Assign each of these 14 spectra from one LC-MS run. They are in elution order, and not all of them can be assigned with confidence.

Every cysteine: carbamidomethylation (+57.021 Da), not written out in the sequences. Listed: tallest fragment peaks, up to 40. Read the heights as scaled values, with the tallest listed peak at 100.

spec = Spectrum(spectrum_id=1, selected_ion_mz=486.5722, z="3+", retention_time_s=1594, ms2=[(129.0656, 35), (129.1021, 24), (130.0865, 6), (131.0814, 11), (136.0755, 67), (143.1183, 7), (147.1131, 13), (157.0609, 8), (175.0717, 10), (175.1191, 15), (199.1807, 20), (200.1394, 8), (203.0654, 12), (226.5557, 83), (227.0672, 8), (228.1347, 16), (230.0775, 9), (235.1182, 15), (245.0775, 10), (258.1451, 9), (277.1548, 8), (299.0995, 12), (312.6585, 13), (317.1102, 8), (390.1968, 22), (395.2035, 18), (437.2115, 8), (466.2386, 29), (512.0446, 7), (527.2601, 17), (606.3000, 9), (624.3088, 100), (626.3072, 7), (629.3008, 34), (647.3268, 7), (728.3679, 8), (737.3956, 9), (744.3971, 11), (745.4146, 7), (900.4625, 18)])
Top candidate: GASDGGIYIPHNEK (almost certain, 99%)
Formula: C63H96N18O22 | Precursor error: +0.1 ppm | Backbone bonds with an ion: 7 of 13 | Measured neutral mass: 1456.695 Da
Fragment ions: b2 129.0656, y1-H2O 129.1021, y1-NH3 130.0865, Imm-Y 136.0755, y1 147.1131, internal SD-CO 175.0717, internal SD 203.0654, internal GGI 228.1347, internal DGG 230.0775, internal PH 235.1182, y2-H2O 258.1451, internal IY 277.1548, y5++ 312.6585, internal SDGG 317.1102, y3 390.1968, y4 527.2601, y5-H2O 606.3000, y5 624.3088, y6 737.3956, y7 900.4625

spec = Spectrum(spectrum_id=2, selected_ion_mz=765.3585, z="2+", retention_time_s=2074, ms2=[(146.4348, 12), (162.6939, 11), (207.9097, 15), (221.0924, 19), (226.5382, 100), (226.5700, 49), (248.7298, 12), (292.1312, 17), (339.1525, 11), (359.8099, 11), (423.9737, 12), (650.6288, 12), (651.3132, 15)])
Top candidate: GYALNCTVASQAM[+15.9949]K (about even, 60%)
Measured neutral mass: 1528.702 Da
Fragment ions: b2 221.0924, b3 292.1312, y6 651.3132

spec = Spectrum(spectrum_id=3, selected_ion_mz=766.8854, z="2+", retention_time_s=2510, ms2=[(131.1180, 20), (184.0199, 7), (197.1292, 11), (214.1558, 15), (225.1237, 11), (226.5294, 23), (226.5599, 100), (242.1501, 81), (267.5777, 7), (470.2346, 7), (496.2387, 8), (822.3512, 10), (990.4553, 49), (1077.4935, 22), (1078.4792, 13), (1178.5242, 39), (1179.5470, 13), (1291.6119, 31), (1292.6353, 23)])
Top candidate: IQLTSPACTEVGEK (highly likely, 90%)
Formula: C64H109N17O24S | Precursor error: +0.7 ppm | Backbone bonds with an ion: 5 of 13 | Measured neutral mass: 1531.756 Da
Fragment ions: a2 214.1558, b2-NH3 225.1237, b2 242.1501, y7 822.3512, y9 990.4553, y10 1077.4935, y11 1178.5242, y12 1291.6119

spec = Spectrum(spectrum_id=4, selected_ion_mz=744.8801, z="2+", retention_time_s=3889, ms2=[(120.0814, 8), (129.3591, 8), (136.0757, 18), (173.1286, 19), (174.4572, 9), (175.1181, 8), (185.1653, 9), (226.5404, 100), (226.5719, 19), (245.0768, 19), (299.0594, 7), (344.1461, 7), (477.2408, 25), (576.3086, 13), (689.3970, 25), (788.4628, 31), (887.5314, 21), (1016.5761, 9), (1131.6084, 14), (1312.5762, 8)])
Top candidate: EDIDEVVLVGGSTR (almost certain, 99%)
Formula: C62H105N17O25 | Precursor error: -0.7 ppm | Backbone bonds with an ion: 9 of 13 | Protein match: non-chaperonin molecular chaperone ATPase (DAEQUDRAFT_729877, A0A165NBA2) | Measured neutral mass: 1487.746 Da
Fragment ions: y1 175.1181, b2 245.0768, internal DID 344.1461, y5 477.2408, y6 576.3086, y7 689.3970, y8 788.4628, y9 887.5314, y10 1016.5761, y11 1131.6084

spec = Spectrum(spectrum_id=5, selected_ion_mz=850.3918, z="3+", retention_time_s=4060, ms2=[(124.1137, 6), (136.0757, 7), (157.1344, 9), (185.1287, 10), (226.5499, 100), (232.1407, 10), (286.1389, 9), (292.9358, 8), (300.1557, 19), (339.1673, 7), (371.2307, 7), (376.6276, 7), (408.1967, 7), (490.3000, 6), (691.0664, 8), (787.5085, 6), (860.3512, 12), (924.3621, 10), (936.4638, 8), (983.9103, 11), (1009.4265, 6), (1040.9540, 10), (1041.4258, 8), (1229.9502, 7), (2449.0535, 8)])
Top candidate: IADVALAYAAAGAHCVAPSDM[+15.9949]MDGR (less likely, 30%); or IADVALAYAAAGAHCVAPSDMM[+15.9949]DGR (less likely, 30%)
Measured neutral mass: 2548.154 Da
Fragment ions for the leading candidate: Imm-Y 136.0757, a2 157.1344, b2 185.1287, y2 232.1407, internal ADV 286.1389, b3 300.1557, y8 924.3621, y19++ 983.9103

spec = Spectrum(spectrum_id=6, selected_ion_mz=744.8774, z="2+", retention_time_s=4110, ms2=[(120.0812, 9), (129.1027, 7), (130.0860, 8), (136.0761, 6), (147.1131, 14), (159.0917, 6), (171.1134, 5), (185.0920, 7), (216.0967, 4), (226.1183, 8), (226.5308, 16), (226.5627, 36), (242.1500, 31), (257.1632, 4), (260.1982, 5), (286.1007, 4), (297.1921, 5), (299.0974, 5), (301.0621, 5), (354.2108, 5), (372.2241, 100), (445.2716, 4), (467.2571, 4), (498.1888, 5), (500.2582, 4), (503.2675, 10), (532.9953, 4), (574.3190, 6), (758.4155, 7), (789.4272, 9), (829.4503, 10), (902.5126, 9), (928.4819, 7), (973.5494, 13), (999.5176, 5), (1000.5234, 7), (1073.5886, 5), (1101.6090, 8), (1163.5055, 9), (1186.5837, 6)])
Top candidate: DGSGAGAALCALQAVK (highly likely, 90%)
Formula: C61H105N19O22S | Precursor error: +0.0 ppm | Backbone bonds with an ion: 5 of 15 | Measured neutral mass: 1487.740 Da
Fragment ions: y1-H2O 129.1027, y1-NH3 130.0860, y1 147.1131, b4-H2O 299.0974, b7-H2O 498.1888, y7 789.4272, y8 902.5126, y9 973.5494, y11 1101.6090

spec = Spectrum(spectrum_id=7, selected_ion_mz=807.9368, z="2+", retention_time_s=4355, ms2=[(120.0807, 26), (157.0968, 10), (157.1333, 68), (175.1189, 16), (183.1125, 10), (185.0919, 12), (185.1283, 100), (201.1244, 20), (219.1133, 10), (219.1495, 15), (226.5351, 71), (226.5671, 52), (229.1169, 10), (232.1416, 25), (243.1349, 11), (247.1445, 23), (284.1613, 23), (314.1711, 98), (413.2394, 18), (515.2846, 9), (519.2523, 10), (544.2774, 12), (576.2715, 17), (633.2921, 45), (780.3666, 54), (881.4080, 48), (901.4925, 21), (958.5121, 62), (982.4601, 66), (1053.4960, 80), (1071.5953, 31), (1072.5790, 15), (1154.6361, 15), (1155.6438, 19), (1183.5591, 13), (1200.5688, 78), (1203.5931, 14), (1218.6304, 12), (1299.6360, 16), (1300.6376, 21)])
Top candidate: SPVIM[+15.9949]IGPGTGVAPFR (highly likely, 90%)
Formula: C73H119N19O20S | Precursor error: -0.6 ppm | Backbone bonds with an ion: 7 of 15 | Measured neutral mass: 1613.859 Da
Fragment ions: Imm-F 120.0807, a2 157.0968, y1 175.1189, b2 185.0919, b3 284.1613, b5 544.2774, y9 901.4925, y10 958.5121, y11 1071.5953, y12-CH4SO 1154.6361, y12-CH4SO isotope 1155.6438, y12 1218.6304
Probably mixed in: ALEVFATTFGGSAEGR/2 at m/z 806.90, with b2 185.1283, y2 232.1416, b3 314.1711, b4 413.2394, y5 519.2523, y6 576.2715, y7 633.2921, y8 780.3666, y9 881.4080, y10 982.4601, y11 1053.4960, y12 1200.5688, y13 1299.6360

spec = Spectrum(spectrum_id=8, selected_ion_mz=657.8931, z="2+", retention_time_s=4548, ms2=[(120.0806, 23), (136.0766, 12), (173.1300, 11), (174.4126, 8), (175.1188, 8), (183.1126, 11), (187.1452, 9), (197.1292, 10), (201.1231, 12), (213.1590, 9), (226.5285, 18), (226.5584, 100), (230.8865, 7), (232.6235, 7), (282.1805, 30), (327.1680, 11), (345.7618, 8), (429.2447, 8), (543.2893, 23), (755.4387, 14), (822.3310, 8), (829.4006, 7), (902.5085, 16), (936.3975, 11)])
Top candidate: VTVIFVLGGPGAGK (highly likely, 90%)
Formula: C62H103N15O16 | Precursor error: +0.7 ppm | Backbone bonds with an ion: 5 of 13 | Protein match: Uridylate kinase (DAEQUDRAFT_674350, A0A165NEF7) | Measured neutral mass: 1313.772 Da
Fragment ions: Imm-F 120.0806, a2 173.1300, b2-H2O 183.1126, b2 201.1231, b3-H2O 282.1805, y5 429.2447, y7 543.2893, y9 755.4387, y10 902.5085

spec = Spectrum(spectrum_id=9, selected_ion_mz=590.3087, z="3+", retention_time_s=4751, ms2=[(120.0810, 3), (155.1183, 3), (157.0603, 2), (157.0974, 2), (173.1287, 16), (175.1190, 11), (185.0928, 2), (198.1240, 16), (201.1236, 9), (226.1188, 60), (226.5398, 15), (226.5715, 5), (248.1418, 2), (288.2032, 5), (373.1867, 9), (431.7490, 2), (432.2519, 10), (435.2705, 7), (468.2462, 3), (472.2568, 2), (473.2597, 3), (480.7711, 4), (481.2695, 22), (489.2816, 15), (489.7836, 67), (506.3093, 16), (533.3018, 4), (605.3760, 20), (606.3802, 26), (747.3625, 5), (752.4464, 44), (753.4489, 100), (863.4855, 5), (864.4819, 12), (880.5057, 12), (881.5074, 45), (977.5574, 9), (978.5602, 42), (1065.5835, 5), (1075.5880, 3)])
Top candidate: KQFIDDLEQALYASK (about even, 60%)
Measured neutral mass: 1767.904 Da
Fragment ions: b2-H2O++ 120.0810, y4 468.2462, b6 747.3625
Probably mixed in: LSPQFVAFLR/2 at m/z 589.34, with y1 175.1190, b2 201.1236, y2 288.2032, y3 435.2705, y4 506.3093, y5 605.3760, y6 752.4464, y7 880.5057, y8 977.5574

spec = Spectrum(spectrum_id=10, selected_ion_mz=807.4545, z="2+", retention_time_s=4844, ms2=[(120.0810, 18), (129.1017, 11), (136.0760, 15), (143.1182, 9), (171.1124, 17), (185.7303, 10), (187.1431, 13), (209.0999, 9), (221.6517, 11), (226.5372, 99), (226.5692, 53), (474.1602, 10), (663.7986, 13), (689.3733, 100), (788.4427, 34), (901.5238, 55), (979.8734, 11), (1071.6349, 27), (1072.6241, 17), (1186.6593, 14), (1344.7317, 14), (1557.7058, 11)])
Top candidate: AVVSADGILVPGGFGVR (highly likely, 90%)
Formula: C73H120N20O21 | Precursor error: +0.5 ppm | Backbone bonds with an ion: 7 of 16 | Measured neutral mass: 1612.894 Da
Fragment ions: Imm-F 120.0810, a2 143.1182, b2 171.1124, y7 689.3733, y8 788.4427, y9 901.5238, y11 1071.6349, y12 1186.6593, y14 1344.7317

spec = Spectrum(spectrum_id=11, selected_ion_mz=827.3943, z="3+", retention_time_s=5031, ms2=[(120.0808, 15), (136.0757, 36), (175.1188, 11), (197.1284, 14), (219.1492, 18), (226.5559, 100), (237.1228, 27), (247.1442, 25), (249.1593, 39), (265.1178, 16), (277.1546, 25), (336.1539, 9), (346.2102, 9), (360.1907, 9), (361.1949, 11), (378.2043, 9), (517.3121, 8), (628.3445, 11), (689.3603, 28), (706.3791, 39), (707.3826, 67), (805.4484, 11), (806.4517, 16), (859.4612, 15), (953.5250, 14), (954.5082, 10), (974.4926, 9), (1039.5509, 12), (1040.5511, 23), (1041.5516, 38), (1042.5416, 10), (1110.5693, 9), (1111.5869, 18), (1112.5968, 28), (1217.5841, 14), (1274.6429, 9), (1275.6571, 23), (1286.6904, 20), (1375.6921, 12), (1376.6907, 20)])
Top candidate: VFVLDEADNM[+15.9949]LDQDGLGDQTLR (highly likely, 90%)
Formula: C104H166N28O40S | Precursor error: +3.0 ppm | Backbone bonds with an ion: 8 of 21 | Measured neutral mass: 2479.161 Da
Fragment ions: Imm-F 120.0808, y1 175.1188, a2 219.1492, b2 247.1442, b3 346.2102, y4 517.3121, y6 689.3603, y8 859.4612, y9 974.4926, y11 1217.5841
Probably mixed in: LYTYASFVPVESFK/2 at m/z 825.92, with b2 277.1546, b3 378.2043, y6 706.3791, y7 805.4484, y9 1039.5509

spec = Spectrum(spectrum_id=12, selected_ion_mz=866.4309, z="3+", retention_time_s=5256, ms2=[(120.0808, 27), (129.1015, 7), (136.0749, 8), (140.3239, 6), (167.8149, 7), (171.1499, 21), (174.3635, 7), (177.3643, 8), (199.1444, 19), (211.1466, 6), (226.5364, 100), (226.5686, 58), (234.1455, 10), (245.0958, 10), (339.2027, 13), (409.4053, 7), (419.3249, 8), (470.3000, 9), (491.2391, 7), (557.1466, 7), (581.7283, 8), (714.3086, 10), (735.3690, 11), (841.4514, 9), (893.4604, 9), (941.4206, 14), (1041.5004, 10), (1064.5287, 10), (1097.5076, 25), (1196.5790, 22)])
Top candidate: VVISAPSADAPM[+15.9949]FVVGVNLDSYDSK (highly likely, 90%)
Formula: C115H181N27O39S | Precursor error: -0.8 ppm | Backbone bonds with an ion: 6 of 24 | Protein match: Glyceraldehyde-3-phosphate dehydrogenase (FOMPIDRAFT_1024445, S8FB90) | Measured neutral mass: 2596.271 Da
Fragment ions: Imm-F 120.0808, y1-H2O 129.1015, Imm-Y 136.0749, a2 171.1499, b2 199.1444, y2 234.1455, b5 470.3000, y8 941.4206, y10 1097.5076, y11 1196.5790

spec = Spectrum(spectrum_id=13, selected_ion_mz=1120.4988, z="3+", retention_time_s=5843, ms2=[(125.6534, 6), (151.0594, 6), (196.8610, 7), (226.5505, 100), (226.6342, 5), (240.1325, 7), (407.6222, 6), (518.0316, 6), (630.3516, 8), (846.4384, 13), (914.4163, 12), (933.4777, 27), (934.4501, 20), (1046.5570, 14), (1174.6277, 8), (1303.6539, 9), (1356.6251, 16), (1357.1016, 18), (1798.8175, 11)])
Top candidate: ASVDEFPFCCHLVSDEYEQLSSEALEAAR (about even, 60%)
Measured neutral mass: 3358.475 Da
Fragment ions: b3-H2O 240.1325, y6 630.3516, y8 846.4384, y9 933.4777, y10 1046.5570, y11 1174.6277, y12 1303.6539

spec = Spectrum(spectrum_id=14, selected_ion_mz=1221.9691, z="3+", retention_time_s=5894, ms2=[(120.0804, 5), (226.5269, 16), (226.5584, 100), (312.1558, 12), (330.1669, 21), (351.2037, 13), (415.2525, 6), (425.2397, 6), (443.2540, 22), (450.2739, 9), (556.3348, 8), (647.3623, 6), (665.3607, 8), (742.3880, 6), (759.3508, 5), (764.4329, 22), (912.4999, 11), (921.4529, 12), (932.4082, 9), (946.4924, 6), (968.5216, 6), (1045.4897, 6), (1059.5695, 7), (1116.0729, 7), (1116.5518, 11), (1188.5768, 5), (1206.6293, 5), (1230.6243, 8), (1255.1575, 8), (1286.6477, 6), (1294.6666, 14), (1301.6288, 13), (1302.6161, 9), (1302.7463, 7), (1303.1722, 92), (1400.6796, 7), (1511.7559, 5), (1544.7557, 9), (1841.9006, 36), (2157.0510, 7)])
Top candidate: LSELIVEAGFPPGVVNTVPSLGSVGGAALSSHMDIDK (highly likely, 90%)
Formula: C162H263N41O53S | Precursor error: -0.3 ppm | Backbone bonds with an ion: 12 of 36 | Protein match: Aldehyde dehydrogenase domain-containing protein (FOMPIDRAFT_1168103, S8DXK2) | Measured neutral mass: 3662.885 Da
Fragment ions: Imm-F 120.0804, b3-H2O 312.1558, b3 330.1669, internal PPGV 351.2037, a4 415.2525, b4-H2O 425.2397, b4 443.2540, internal PPGVV 450.2739, b5 556.3348, b9 912.4999, y19++ 921.4529, y8 932.4082, y9 1045.4897, b10 1059.5695, y10 1116.5518, y27-NH3++ 1294.6666, y13 1301.6288, y27++ 1303.1722, y14 1400.6796, y16 1544.7557, y19 1841.9006

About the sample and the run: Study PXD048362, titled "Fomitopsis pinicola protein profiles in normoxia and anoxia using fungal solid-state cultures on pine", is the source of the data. Sample from Fomitopsis pinicola. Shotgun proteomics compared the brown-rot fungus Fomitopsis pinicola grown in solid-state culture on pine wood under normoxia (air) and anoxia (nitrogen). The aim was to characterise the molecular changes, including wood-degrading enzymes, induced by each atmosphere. Proteolysis: trypsin. For these measurements the instrument was Orbitrap Exploris 480.